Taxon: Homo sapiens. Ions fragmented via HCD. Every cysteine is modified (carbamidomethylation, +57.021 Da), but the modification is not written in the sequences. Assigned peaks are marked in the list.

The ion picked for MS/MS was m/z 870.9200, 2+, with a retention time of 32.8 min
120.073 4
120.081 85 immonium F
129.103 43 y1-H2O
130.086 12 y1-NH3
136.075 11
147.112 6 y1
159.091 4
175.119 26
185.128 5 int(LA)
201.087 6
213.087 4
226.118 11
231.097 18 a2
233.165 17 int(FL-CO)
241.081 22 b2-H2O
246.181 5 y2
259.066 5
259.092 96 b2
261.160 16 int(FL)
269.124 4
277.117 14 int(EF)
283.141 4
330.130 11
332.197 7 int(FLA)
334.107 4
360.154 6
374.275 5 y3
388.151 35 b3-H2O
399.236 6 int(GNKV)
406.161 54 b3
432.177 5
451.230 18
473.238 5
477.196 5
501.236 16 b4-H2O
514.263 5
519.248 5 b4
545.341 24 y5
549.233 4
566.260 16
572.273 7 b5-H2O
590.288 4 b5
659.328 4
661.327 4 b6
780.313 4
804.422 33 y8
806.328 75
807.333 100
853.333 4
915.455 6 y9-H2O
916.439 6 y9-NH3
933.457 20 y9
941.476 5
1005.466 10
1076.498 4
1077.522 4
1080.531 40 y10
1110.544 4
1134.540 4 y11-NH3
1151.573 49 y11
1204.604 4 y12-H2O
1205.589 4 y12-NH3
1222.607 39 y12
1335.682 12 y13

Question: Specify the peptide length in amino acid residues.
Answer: The peptide has 16 residues.

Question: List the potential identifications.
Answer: EEFLAAFEGSDGNKVK, probability 0.90

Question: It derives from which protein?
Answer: U2 snRNP-associated SURP motif-containing protein (U2SURP, O15042), residues 118 to 133.

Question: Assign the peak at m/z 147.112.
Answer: For m/z 147.112, the assignment is y1: the last residue (K), charge 1+.

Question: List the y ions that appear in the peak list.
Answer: y1, y2, y3, y5, y8, y9, y10, y11, y12 and y13.

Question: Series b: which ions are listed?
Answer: b2, b3, b4, b5 and b6.